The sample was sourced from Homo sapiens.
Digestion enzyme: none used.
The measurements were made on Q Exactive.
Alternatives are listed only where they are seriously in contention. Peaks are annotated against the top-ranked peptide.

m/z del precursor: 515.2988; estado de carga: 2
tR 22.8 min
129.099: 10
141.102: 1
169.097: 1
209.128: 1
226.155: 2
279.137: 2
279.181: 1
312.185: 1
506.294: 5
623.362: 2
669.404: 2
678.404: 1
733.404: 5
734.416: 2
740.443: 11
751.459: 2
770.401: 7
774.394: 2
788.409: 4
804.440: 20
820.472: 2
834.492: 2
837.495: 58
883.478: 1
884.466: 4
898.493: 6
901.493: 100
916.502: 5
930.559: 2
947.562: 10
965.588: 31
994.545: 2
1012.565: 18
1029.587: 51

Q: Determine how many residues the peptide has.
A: It contains 9 residues.

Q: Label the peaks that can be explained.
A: {"169.10": "b4-NH3^2", "209.13": "b2-NH3", "226.16": "b2", "279.14": "y2", "279.18": "b3-H2O", "506.29": "parent-H2O^2", "623.36": "internal PAGRIQ", "669.40": "y6-CH4SO", "733.40": "y6", "740.44": "y7-CH4SO", "751.46": "b7", "804.44": "y7", "834.49": "b8-CH4SO", "837.50": "y8-CH4SO", "884.47": "y8-NH3", "898.49": "b8", "901.49": "y8", "1029.59": "parent"}

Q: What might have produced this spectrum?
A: KPAGRIQM[Oxidation]L - 99%